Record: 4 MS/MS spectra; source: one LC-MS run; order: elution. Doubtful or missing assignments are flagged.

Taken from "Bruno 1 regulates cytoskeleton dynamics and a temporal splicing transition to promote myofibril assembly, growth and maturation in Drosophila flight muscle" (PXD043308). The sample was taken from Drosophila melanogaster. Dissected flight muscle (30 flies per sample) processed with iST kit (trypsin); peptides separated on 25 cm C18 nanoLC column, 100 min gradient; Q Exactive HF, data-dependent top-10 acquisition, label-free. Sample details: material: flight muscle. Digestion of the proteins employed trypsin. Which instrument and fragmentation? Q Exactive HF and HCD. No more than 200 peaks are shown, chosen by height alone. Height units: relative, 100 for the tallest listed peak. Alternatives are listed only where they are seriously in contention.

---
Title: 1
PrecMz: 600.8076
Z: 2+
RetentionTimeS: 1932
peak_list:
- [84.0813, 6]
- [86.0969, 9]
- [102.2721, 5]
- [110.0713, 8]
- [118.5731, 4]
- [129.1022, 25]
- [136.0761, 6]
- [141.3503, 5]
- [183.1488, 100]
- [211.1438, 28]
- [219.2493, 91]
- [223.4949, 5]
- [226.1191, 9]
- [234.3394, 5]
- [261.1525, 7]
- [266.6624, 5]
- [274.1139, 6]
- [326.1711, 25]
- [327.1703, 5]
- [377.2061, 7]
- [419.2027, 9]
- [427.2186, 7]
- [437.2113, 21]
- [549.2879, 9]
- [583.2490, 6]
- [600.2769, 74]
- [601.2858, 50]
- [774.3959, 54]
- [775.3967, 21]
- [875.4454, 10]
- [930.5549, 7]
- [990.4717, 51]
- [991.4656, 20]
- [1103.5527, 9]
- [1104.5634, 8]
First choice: PLDTPQTATEK [99%]
Modifications: none
Elemental formula: C51H85N13O20
Theoretical neutral mass: 1199.6034 Da
Intensity explained: 53%
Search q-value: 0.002
Residues the ladder does not order: P5-Q6, T7-A8, T9-K11
Peak identities: 84.0813 K-NH3 immonium, 86.0969 L/I immonium, 129.1022 y(1)-H2O, 183.1488 a(2), 211.1438 b(2), 226.1191 PQ internal, 326.1711 b(3), 377.2061 y(3), 427.2186 b(4), 549.2879 y(5), 774.3959 y(7), 775.3967 y(7) isotope, 875.4454 y(8), 990.4717 y(9), 1103.5527 y(10), 1104.5634 y(10) isotope

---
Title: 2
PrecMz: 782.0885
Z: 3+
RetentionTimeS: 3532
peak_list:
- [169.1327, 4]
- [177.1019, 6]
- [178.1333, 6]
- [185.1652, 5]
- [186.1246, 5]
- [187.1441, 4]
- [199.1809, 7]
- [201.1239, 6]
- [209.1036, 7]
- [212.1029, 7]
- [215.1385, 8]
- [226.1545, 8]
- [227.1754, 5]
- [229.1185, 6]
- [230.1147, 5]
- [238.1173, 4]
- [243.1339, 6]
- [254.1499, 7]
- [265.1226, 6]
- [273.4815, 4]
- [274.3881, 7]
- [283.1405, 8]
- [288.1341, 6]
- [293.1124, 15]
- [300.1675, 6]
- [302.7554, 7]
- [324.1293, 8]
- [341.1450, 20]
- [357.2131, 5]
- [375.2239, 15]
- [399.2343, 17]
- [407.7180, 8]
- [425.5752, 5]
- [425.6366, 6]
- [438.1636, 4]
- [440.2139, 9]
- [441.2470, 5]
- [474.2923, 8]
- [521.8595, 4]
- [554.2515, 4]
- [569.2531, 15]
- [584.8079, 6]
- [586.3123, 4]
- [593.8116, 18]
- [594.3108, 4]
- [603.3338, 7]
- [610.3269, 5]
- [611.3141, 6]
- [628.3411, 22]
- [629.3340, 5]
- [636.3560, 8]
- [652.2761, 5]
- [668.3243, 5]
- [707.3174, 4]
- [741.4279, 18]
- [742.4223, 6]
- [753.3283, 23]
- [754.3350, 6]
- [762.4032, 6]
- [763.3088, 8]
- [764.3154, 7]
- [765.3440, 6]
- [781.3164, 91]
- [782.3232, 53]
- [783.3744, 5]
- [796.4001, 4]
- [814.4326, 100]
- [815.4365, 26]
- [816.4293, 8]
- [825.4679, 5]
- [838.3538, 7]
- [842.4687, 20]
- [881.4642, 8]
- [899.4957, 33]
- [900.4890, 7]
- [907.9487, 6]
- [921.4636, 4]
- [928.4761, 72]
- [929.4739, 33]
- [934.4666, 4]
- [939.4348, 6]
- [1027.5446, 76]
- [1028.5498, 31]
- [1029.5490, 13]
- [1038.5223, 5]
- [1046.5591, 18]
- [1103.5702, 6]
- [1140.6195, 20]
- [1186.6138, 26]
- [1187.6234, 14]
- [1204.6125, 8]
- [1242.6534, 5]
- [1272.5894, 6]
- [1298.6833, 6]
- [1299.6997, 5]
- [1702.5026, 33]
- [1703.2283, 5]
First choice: NK(+57.02)VTQLTGFGTIVNPNEVEVK [60%]; or (+57.02)-NKVTQLTGFGTIVNPNEVEVK [15%]
The site of the modification is ambiguous.
Peak identities under the best match: 187.1441 LT-CO internal, 201.1239 VT internal, 212.1029 NP internal, 215.1385 LT internal, 229.1185 EV internal, 230.1147 TQ internal, 283.1405 b(2)-NH3, 300.1675 b(2), 341.1450 PNE internal, 357.2131 y(3)-H2O, 375.2239 y(3), 399.2343 b(3), 407.7180 y(7)++, 440.2139 PNEV internal, 441.2470 b(8)-H2O++, 474.2923 y(4), 569.2531 PNEVE internal, 586.3123 y(5)-NH3, 593.8116 b(11)-H2O++, 594.3108 b(11)-H2O++ isotope, 603.3338 y(5), 610.3269 b(5)-H2O, 611.3141 b(5)-NH3, 628.3411 b(5), 668.3243 PNEVEV internal, 741.4279 b(6), 814.4326 y(7), 815.4365 y(7) isotope, 842.4687 b(7), 899.4957 b(8), 928.4761 y(8), 929.4739 y(8) isotope, 1027.5446 y(9), 1028.5498 y(9) isotope, 1029.5490 y(9) 2nd isotope, 1046.5591 b(9), 1103.5702 b(10), 1140.6195 y(10), 1186.6138 b(11)-H2O, 1187.6234 b(11)-H2O isotope, 1204.6125 b(11), 1298.6833 y(12)

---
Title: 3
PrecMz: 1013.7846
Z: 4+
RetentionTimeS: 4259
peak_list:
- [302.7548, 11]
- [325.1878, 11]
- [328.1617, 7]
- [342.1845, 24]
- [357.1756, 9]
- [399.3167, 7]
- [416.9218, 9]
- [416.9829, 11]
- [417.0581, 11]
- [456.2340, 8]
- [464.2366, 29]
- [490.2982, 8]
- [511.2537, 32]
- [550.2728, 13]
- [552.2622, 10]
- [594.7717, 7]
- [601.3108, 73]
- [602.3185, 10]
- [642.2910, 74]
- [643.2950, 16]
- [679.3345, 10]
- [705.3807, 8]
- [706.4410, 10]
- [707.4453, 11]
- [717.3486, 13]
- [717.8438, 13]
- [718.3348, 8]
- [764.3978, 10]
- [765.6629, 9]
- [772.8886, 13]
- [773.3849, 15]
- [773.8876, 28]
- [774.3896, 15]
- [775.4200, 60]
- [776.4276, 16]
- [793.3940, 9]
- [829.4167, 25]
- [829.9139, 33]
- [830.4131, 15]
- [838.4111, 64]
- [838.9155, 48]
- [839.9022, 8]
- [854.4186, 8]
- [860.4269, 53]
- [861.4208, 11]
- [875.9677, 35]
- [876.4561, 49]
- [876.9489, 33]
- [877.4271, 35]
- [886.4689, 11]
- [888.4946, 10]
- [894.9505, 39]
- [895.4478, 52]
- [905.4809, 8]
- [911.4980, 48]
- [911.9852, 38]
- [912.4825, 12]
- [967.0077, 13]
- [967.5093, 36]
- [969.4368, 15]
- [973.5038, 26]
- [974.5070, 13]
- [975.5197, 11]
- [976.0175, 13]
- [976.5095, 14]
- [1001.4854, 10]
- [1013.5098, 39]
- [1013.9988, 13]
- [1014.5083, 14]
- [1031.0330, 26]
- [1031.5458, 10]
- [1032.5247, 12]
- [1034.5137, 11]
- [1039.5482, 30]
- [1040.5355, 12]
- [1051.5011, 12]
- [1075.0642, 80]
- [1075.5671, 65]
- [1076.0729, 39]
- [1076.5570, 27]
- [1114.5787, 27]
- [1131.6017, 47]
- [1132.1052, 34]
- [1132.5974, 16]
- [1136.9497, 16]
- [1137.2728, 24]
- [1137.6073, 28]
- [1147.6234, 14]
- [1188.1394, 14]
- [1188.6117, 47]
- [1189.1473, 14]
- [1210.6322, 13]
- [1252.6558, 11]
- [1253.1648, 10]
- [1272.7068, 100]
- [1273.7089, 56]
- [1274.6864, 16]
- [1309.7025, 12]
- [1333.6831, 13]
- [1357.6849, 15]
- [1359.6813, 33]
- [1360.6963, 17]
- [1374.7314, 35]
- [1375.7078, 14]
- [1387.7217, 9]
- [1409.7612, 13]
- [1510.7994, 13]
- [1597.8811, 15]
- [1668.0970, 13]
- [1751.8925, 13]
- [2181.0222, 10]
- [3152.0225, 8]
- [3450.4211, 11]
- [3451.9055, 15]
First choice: MPLNADPGVHSSLNLELLAQQAGGGGLHPVSTLPTITESK via the M+2 peak [90%]
Modifications: none
Elemental formula: C176H289N49O58S
Theoretical neutral mass: 4049.0892 Da
Intensity explained: 55%
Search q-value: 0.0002
Residues the ladder does not order: M1-P2, A5-D6, P7-V9, H10-N14, G23-L27, P29-T32, P34-I36, T37-K40
Peak identities: 325.1878 PLN internal, 328.1617 AQQ internal, 342.1845 b(3), 357.1756 NLE internal, 456.2340 b(4), 464.2366 y(4), 511.2537 PLNAD internal, 594.7717 b(12)-H2O++, 642.2910 b(6), 643.2950 b(6) isotope, 705.3807 y(13)++, 717.3486 b(14)++, 717.8438 b(14)++ isotope, 773.8876 b(15)++, 774.3896 b(15)++ isotope, 775.4200 y(7), 776.4276 y(7) isotope, 829.4167 b(16)-H2O++, 829.9139 b(16)-H2O++ isotope, 830.4131 b(16)-H2O++ 2nd isotope, 838.4111 b(16)++, 838.9155 b(16)++ isotope, 875.9677 y(18)++, 877.4271 b(9)-H2O, 888.4946 y(8), 894.9505 b(17)++, 895.4478 b(9), 911.4980 y(19)++, 967.0077 y(20)-NH3++, 967.5093 y(20)-NH3++ isotope, 1031.0330 y(21)-NH3++, 1039.5482 y(21)++, 1075.0642 y(22)++, 1075.5671 y(22)++ isotope, 1076.0729 y(22)++ 2nd isotope, 1131.6017 y(23)++, 1132.1052 y(23)++ isotope, 1132.5974 y(23)++ 2nd isotope, 1136.9497 y(34)+++, 1188.1394 y(24)++, 1252.6558 y(25)++, 1253.1648 y(25)++ isotope, 1272.7068 y(12), 1273.7089 y(12) isotope, 1274.6864 y(38)+++, 1409.7612 y(13)

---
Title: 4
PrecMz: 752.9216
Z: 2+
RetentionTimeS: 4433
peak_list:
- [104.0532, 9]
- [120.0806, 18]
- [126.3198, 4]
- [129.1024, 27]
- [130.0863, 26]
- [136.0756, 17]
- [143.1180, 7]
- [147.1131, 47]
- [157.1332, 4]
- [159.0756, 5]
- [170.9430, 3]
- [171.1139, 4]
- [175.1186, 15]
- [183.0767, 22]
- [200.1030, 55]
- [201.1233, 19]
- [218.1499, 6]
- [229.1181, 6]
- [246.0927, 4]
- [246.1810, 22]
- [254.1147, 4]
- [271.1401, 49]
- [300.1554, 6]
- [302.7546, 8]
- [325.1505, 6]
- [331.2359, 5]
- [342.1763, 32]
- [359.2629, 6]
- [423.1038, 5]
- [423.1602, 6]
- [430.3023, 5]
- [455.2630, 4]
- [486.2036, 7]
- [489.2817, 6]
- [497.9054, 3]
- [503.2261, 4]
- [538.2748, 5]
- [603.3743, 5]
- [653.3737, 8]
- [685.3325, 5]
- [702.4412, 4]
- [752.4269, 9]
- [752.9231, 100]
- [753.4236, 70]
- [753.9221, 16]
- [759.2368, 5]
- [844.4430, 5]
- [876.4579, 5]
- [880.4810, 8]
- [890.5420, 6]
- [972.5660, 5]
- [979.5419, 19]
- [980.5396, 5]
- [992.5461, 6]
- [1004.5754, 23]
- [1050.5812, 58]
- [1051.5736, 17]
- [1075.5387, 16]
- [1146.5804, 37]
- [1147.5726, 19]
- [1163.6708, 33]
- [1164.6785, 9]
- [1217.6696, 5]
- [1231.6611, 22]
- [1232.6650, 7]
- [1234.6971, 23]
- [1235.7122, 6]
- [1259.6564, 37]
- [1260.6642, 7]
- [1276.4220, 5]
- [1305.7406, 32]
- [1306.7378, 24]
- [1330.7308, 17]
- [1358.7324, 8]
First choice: AQAAIAVEVAEALVK and a sodium ion in place of a proton (+21.982 Da), position not fixed by the fragments [90%]
Peak identities: 129.1024 y(1)-H2O, 130.0863 y(1)-NH3, 143.1180 AV-CO internal, 147.1131 y(1), 171.1139 AV internal, 183.0767 b(2)-NH3, 200.1030 b(2), 246.1810 y(2), 254.1147 b(3)-NH3, 271.1401 b(3), 300.1554 VAE internal, 325.1505 b(4)-NH3, 342.1763 b(4), 359.2629 y(3), 430.3023 y(4), 455.2630 b(5), 653.3737 y(13)++, 752.9231 precursor++, 753.4236 precursor++ isotope, 753.9221 precursor++ 2nd isotope, 880.4810 y(8), 979.5419 y(9), 980.5396 y(9) isotope, 1050.5812 y(10), 1075.5387 b(11), 1146.5804 b(12), 1163.6708 y(11), 1164.6785 y(11) isotope, 1217.6696 y(12)-NH3, 1231.6611 a(13), 1232.6650 a(13) isotope, 1234.6971 y(12), 1259.6564 b(13), 1260.6642 b(13) isotope, 1305.7406 y(13), 1306.7378 y(13) isotope, 1330.7308 a(14), 1358.7324 b(14)